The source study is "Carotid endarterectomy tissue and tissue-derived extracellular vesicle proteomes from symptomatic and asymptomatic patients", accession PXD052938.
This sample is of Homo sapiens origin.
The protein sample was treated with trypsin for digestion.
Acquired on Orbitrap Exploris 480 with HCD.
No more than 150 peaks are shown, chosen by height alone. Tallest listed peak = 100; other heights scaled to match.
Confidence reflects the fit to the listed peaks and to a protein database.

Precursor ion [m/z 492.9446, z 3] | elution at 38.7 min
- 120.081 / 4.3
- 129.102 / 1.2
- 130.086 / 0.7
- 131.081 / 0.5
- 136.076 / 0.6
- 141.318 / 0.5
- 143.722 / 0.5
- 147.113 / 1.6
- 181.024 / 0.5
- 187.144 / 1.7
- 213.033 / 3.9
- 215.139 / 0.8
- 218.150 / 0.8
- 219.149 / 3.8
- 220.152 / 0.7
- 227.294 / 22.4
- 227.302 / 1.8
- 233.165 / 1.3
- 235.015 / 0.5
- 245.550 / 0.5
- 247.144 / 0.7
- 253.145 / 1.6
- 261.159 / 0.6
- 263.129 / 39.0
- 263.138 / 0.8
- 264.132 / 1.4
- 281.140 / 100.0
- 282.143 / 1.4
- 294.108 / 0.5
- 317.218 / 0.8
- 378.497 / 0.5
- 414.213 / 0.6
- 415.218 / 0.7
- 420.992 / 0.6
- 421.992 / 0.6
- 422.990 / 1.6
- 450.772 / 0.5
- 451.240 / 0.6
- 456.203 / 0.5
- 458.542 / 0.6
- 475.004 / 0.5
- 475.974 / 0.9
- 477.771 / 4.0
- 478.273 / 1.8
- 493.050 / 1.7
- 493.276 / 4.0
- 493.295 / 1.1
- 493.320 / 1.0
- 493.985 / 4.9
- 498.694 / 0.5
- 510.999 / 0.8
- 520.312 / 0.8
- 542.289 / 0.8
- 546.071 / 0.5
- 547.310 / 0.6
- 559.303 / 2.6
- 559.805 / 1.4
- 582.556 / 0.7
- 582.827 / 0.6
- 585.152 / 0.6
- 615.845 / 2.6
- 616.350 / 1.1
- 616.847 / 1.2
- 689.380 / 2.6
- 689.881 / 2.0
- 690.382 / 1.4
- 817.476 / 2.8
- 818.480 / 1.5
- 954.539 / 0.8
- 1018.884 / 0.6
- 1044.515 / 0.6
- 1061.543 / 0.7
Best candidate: VFIYHGSSLGVVAK
Certainty: 90%
Runners-up: none
PTMs: none; Calculated mass: 1475.8136 Da; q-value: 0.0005; Precursor neutral mass: 1475.812 Da
Labelled peaks:
- 120.081: imm(F)
- 129.102: y1-H2O
- 130.086: y1-NH3
- 136.076: imm(Y)
- 147.113: y1
- 218.150: y2
- 219.149: a2
- 220.152: a2 isotope
- 247.144: b2
- 317.218: y3
- 477.771: y10++
- 478.273: y10++ isotope
- 559.303: y11++
- 559.805: y11++ isotope
- 615.845: y12++
- 616.350: y12++ isotope
- 616.847: y12++ 2nd isotope
- 689.380: y13++
- 689.881: y13++ isotope
- 690.382: y13++ 2nd isotope
- 817.476: y9
- 818.480: y9 isotope
- 954.539: y10
- 1061.543: b10